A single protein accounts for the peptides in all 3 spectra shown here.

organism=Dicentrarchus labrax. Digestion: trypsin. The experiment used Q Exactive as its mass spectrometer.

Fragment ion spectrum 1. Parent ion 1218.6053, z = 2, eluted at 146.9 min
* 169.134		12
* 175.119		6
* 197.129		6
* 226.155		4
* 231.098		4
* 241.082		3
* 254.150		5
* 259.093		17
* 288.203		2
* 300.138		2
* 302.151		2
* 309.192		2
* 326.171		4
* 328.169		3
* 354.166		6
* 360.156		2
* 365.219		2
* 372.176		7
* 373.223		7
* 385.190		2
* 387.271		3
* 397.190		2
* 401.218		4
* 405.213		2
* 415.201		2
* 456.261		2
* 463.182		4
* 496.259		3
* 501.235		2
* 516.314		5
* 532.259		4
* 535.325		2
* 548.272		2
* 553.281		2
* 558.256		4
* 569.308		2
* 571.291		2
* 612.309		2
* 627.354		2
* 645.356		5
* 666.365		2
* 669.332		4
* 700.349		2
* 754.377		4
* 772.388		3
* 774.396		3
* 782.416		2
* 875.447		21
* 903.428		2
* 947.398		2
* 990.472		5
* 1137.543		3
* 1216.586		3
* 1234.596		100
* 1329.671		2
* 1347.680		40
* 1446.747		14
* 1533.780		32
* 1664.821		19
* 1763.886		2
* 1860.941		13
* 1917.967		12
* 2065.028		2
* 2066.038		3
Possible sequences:
- EEIFGPVMSVLPFDTEEEVIR | 99%
Annotated peaks: y(1) 175.12; y(2) 288.20; y(3) 387.27; y(4) 516.31; y(5) 645.36; y(6) 774.40; y(7) 875.45; y(9) 1137.54; y(10) 1234.60; y(11) 1347.68; y(13) 1533.78; y(14) 1664.82; y(15) 1763.89; y(16) 1860.94; y(17) 1917.97; y(18) 2065.03; b(2) 259.09; b(3) 372.18; b(7) 772.39; b(8) 903.43; b(13) 1446.75; y(10)-H2O 1216.59; y(11)-H2O 1329.67; b(2)-H2O 241.08; b(3)-H2O 354.17; b(4)-H2O 501.24; b(5)-H2O 558.26; b(7)-H2O 754.38; a(2) 231.10; internal-PV-CO 169.13; internal-PV 197.13; internal-GPV 254.15; internal-FGP 302.15; internal-PVM 328.17; internal-PFD 360.16; internal-GPVM 385.19; internal-FGPV 401.22; internal-PVMS 415.20; internal-PVMSVL 627.35; y(18) isotope 2066.04

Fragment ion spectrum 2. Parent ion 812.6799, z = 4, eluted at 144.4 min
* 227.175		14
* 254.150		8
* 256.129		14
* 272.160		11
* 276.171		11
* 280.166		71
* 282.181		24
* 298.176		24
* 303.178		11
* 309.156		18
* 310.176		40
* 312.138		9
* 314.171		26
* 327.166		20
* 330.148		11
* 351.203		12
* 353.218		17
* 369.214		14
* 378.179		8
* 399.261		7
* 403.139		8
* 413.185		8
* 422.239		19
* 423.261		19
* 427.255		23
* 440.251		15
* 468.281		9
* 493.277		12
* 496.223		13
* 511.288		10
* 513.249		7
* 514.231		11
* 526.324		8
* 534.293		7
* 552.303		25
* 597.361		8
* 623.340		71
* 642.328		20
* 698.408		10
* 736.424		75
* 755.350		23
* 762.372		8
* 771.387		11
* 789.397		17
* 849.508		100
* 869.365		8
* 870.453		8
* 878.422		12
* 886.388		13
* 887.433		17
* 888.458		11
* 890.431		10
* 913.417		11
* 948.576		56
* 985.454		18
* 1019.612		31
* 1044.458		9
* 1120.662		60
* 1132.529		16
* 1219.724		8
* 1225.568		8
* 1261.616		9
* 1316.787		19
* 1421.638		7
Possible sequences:
- SAPALAC(+57.02)GNAMVFKPSPMTPVTAVILAEIYK | 99%
Annotated peaks: y(2) 310.18; y(3) 423.26; y(4) 552.30; y(5) 623.34; y(6) 736.42; y(7) 849.51; y(8) 948.58; y(9) 1019.61; y(10) 1120.66; y(11) 1219.72; y(12) 1316.79; b(3) 256.13; b(4) 327.17; b(5) 440.25; b(6) 511.29; b(10) 913.42; b(11) 1044.46; y(4)-H2O 534.29; b(4)-H2O 309.16; b(5)-H2O 422.24; b(6)-H2O 493.28; internal-IL 227.18; internal-VTA-H2O 254.15; internal-VTA 272.16; internal-FK 276.17; internal-TPV-H2O 280.17; internal-PAL 282.18; internal-TPV 298.18; internal-PMT-H2O 312.14; internal-LAE 314.17; internal-PMT 330.15; internal-APAL 353.22; internal-PVTA 369.21; internal-AC(+57.02)GN 403.14; internal-PSPM 413.19; internal-ILAE 427.26; internal-PVTAV 468.28; internal-PALAC(+57.02) 513.25; internal-PSPMT 514.23

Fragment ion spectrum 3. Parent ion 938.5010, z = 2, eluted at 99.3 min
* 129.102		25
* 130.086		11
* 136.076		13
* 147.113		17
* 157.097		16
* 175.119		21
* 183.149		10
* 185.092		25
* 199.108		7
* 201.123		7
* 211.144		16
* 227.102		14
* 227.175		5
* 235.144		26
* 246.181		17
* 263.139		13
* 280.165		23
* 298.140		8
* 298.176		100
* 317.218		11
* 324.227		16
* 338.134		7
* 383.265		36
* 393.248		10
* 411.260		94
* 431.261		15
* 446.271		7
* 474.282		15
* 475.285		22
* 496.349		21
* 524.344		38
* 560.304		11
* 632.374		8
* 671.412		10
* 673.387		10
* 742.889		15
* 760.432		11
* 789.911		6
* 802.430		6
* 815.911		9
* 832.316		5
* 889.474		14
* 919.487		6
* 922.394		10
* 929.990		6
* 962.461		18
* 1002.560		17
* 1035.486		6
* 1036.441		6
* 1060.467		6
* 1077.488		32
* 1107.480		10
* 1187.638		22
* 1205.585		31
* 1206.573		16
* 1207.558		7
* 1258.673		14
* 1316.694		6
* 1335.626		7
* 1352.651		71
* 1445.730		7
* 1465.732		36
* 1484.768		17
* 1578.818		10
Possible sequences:
- SPLLIFKDC(+57.02)ELENAVK | 99%
Annotated peaks: y(1) 147.11; y(2) 246.18; y(3) 317.22; y(4) 431.26; y(5) 560.30; y(6) 673.39; y(7) 802.43; y(8) 962.46; y(9) 1077.49; y(10) 1205.59; y(11) 1352.65; y(12) 1465.73; y(13) 1578.82; y(13) 2+ 789.91; b(2) 185.09; b(3) 298.18; b(4) 411.26; b(5) 524.34; b(6) 671.41; b(11) 1316.69; b(12) 1445.73; b(14) 2+ 815.91; y(1)-H2O 129.10; y(1)-NH3 130.09; y(9)-NH3 1060.47; y(11)-NH3 1335.63; b(3)-H2O 280.17; b(4)-H2O 393.25; a(2) 157.10; a(4) 383.27; a(5) 496.35; parent-NH3 2+ 929.99; internal-PL-CO 183.15; internal-PL 211.14; internal-LL 227.18; internal-PLL 324.23

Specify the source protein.
Aldehyde dehydrogenase 9 family, member A1a, tandem duplicate 2 (LOC127350611, A0A8P4JYZ5).

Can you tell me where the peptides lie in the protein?
SAPALACGNAMVFKPSPMTPVTAVILAEIYK (219-249), SPLLIFKDCELENAVK (311-326), EEIFGPVMSVLPFDTEEEVIR (442-462).

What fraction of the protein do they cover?
68 of 546 residues; coverage 12%.